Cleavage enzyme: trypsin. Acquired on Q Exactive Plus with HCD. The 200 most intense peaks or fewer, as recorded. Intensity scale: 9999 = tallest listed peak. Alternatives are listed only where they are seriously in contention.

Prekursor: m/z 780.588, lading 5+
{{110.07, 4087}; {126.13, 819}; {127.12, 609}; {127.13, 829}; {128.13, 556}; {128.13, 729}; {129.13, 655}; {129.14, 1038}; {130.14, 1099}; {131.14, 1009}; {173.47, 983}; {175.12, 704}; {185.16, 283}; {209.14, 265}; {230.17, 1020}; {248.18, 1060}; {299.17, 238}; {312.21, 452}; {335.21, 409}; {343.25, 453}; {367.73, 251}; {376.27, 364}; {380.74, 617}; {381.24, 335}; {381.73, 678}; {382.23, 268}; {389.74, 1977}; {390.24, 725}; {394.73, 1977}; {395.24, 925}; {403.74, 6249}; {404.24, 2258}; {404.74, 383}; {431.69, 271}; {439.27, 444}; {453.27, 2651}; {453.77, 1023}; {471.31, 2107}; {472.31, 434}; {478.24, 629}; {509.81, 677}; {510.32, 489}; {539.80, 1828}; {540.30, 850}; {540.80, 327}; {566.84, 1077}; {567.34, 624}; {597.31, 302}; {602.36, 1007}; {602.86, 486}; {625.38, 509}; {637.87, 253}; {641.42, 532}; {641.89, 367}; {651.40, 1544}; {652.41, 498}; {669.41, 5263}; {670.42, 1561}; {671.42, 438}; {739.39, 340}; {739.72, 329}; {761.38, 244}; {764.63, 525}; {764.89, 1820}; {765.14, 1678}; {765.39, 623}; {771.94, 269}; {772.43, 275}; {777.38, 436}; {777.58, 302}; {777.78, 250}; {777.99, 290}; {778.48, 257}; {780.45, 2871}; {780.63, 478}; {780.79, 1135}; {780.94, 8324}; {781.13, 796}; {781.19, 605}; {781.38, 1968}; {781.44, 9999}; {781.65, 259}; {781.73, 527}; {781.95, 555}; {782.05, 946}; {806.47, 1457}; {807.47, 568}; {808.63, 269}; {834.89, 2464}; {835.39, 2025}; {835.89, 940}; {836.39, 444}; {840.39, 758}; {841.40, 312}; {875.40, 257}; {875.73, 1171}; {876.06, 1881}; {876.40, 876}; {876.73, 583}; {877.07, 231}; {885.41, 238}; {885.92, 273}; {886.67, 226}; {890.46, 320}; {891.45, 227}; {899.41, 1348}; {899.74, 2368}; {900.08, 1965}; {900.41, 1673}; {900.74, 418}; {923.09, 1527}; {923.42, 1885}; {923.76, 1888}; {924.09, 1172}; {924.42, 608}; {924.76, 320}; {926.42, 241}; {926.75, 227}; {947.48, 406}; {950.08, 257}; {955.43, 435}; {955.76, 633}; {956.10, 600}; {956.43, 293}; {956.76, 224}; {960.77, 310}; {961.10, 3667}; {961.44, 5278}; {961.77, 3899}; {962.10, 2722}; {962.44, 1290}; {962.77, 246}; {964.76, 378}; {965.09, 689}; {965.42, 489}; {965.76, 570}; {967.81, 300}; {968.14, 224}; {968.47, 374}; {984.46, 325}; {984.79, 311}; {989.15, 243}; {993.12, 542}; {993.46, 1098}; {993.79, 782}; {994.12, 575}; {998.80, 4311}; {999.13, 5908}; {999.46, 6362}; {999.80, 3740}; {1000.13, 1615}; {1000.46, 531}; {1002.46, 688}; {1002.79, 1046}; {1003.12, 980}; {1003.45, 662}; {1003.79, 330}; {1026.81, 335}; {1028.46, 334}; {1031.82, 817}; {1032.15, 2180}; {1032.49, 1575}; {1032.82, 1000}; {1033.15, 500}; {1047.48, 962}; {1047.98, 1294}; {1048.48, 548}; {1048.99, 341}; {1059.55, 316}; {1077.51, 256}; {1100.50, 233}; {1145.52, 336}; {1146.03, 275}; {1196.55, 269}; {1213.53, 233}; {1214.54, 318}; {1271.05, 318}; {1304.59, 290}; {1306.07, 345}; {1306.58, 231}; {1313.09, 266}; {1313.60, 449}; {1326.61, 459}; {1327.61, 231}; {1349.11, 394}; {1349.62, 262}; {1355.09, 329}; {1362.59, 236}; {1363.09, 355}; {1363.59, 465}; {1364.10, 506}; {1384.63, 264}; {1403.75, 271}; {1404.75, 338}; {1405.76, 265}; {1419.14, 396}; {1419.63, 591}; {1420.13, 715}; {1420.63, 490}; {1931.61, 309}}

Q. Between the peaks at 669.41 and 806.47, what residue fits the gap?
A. The difference is 137.06, which corresponds to histidine (H), residue mass 137.06.

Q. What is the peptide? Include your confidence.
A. (tmt)-IQPTHVLNAAGC(cam)TGRPNVDWC(cam)EDNK(tmt)EATMR (99%)

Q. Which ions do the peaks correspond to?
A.
- y1 +R, 175.12
- y4 +ATM, 478.24
- y7++ +NK(tmt)E, 539.80
- y8++ +D, 597.31
- y11++ +WC(cam)E, 834.89
- y15++, 1047.48
- y20++, 1313.09
- y20+++, 875.73
- y21+++ +A, 899.41
- y22+++ +A, 923.09
- y23+++ +N, 961.10
- y24+++ +L, 998.80
- y25+++ +V, 1031.82
- y26+++ +H, 1077.51
- b1 +(tmt)-I, 343.25
- b2 +Q, 471.31
- b4 +PT, 669.41
- b5 +H, 806.47
- b5++, 403.74
- b6++ +V, 453.27
- b7++ +L, 509.81
- b8++ +N, 566.84
- b9++ +A, 602.36
- b10++ +A, 637.87
- y17-NH3++, 1145.52
- y20-NH3++, 1304.59
- b4-H2O, 651.40
- b5-H2O++, 394.73
- a4, 641.42
- a5, 778.48
- internal LNA, 299.17
- immonium H, 110.07
- cleaved tag, 230.17
- reporter, 126.13
- reporter, 127.12
- reporter, 127.13
- reporter, 128.13
- reporter, 128.13
- reporter, 129.13
- reporter, 129.14
- reporter, 130.14
- reporter, 131.14
- b5-H2O++ M+1, 395.24
- b5++ M+1, 404.24
- b5++ M+2, 404.74
- b6++ M+1, 453.77
- b2 M+1, 472.31
- b7++ M+1, 510.32
- y7++ M+1, 540.30
- y7++ M+2, 540.80
- b8++ M+1, 567.34
- b9++ M+1, 602.86
- b4-H2O M+1, 652.41
- b4 M+1, 670.42
- b4 M+2, 671.42
- b5 M+1, 807.47
- y11++ M+1, 835.39
- y11++ M+2, 835.89
- y11++ M+3, 836.39
- y20+++ M+1, 876.06
- y20+++ M+2, 876.40
- y20+++ M+3, 876.73
- y21+++ M+1, 899.74
- y21+++ M+2, 900.08
- y21+++ M+3, 900.41
- y22+++ M+1, 923.42
- y22+++ M+2, 923.76
- y22+++ M+3, 924.09
- y23+++ M+1, 961.44
- y23+++ M+2, 961.77
- y23+++ M+3, 962.10
- y24+++ M+1, 999.13
- y24+++ M+2, 999.46
- y24+++ M+3, 999.80
- y25+++ M+1, 1032.15
- y25+++ M+2, 1032.49
- y25+++ M+3, 1032.82
- y15++ M+1, 1047.98
- y15++ M+2, 1048.48
- y15++ M+3, 1048.99
- y17-NH3++ M+1, 1146.03

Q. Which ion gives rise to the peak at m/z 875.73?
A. It is y20+++ at m/z 875.73: the last 20 residues (GCTGRPNVDWCEDNKEATMR), charge 3+.

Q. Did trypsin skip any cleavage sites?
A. 1, after K25.